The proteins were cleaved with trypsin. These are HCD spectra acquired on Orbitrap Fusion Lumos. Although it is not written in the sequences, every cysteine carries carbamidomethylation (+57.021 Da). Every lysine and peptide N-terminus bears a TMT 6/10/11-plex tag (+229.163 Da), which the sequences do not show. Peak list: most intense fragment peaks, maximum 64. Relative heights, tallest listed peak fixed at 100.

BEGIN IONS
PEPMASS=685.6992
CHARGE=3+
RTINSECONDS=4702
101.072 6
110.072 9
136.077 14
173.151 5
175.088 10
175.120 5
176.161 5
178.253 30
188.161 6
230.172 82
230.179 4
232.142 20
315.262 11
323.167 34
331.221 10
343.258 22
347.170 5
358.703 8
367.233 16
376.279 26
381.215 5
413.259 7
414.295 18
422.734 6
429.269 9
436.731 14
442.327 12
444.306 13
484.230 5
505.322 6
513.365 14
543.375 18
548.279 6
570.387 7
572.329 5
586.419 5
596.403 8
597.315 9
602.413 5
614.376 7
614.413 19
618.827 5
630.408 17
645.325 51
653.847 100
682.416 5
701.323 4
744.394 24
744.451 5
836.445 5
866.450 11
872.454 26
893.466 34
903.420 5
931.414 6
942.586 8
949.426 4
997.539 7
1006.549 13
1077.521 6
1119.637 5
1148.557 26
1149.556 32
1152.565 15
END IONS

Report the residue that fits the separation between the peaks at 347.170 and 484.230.
Measured gap 137.060 versus residue mass 137.059: a match to histidine (H).

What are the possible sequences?
1) HYDVQLIGGM[+15.9949]VLHDGR - 99%

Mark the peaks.
175.120 -> y1, 232.142 -> y2, 347.170 -> y3, 484.230 -> y4, 597.315 -> y5, 367.233 -> b1, 645.325 -> b3, 323.167 -> b3++, 744.394 -> b4, 872.454 -> b5, 436.731 -> b5++, 836.445 -> y8-CH4SO, 893.466 -> y9-CH4SO, 1006.549 -> y10-CH4SO, 1119.637 -> y11-CH4SO, 101.072 -> imm. Q, 110.072 -> imm. H, 136.077 -> imm. Y, 230.172 -> whole tag

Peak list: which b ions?
b1, b3, b4 and b5.

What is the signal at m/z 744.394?
m/z 744.394 represents b4, namely the first 4 residues (HYDV), charge 1+.